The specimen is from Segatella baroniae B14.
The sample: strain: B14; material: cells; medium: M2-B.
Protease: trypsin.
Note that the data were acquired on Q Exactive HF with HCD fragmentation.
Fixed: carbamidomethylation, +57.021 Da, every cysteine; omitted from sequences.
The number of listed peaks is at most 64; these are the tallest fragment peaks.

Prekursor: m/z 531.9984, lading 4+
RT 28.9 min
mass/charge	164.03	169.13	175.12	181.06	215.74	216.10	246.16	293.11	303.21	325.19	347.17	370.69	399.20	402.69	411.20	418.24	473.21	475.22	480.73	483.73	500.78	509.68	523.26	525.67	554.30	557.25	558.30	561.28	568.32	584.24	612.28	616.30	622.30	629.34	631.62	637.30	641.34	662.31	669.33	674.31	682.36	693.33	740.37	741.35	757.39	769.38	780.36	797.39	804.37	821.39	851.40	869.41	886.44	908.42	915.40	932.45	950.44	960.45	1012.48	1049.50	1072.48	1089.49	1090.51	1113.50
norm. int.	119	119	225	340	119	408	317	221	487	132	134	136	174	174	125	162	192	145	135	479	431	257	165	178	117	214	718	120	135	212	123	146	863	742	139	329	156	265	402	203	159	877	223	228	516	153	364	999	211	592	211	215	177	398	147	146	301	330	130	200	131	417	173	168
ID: SQDNSRPVQYEQAGM[Oxidation]DRK 0.99
Mods: oxidation on M15; Chemical formula: C85H137N29O33S; Error: -0.4 ppm; Backbone bonds with an ion: 9 of 17; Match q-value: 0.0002; Protein's organism: Segatella baroniae; Observed mass: 2123.964 Da; Stretches of unproven order: S1-Q2, D3-S5, R6-Q9, G14-M15, R17-K18
Interpreted peaks:
303.21: y2
418.24: y3
622.30: y5
693.33: y6
347.17: y6^2
821.39: y7
411.20: y7^2
950.44: y8
1113.50: y9
557.25: y9^2
797.39: y13^2
637.30: y16^3
216.10: b2
1012.48: b9
558.30: y5-CH4SO
629.34: y6-CH4SO
757.39: y7-CH4SO
804.37: y7-NH3
402.69: y7-NH3^2
886.44: y8-CH4SO
1049.50: y9-CH4SO
612.28: y10-H2O^2
325.19: int(PVQ)
473.21: int(DNSR)